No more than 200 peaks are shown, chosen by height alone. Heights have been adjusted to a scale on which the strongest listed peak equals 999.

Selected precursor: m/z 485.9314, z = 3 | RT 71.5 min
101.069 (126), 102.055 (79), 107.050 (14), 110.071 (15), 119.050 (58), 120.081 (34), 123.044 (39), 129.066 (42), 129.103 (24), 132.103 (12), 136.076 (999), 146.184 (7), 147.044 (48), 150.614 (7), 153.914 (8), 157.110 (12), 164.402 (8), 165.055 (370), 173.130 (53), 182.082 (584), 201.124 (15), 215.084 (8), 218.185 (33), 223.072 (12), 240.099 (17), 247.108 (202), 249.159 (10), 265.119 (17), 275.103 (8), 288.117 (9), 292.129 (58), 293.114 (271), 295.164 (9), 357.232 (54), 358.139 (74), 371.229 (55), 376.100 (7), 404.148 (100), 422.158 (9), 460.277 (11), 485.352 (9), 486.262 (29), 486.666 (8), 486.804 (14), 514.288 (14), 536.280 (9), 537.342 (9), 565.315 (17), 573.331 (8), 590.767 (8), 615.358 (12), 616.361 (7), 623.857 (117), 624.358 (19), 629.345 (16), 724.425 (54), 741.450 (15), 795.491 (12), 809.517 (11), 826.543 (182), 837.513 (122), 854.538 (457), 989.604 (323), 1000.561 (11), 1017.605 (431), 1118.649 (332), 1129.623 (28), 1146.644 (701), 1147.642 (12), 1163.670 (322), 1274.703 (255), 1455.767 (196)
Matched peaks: y1 +Y (182.082), b3 +RFR (460.277), b6 +APL (741.450), b6^2+ (371.229), b7 +L (854.538), b8 +Y (1017.605), b9 +E (1146.644), b10 +Q (1274.703), y2-H2O (292.129), y2-NH3 (293.114), y3-NH3 (422.158), b4-NH3 (514.288), b6-NH3 (724.425), b7-NH3 (837.513), b8-NH3 (1000.561), b9-NH3 (1129.623), b9-NH3^2+ (565.315), b10-NH3^2+ (629.345), a7 (826.543), a8 (989.604), a9 (1118.649), prec (1455.767), imm Q (101.069), imm E (102.055), imm F (120.081), imm Y (136.076), b9 13C (1147.642)
Best match: RFRAPLLYEQY (very high, 99%)
Mods: none
Explained intensity: 74%
From protein: Coiled-coil domain-containing protein 97 (CCDC97, Q96F63)
Protein positions: 178-188
Observed mass: 1454.772 Da
Order not fixed by the main ion series: R1-R3, A4-L6

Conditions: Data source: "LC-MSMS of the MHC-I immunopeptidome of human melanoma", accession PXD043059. Biological source: Homo sapiens. The sample: extract: MHC class I immunoprecipitated peptides. These are peptides measured without any protease digest. Mass spectrometer used: orbitrap.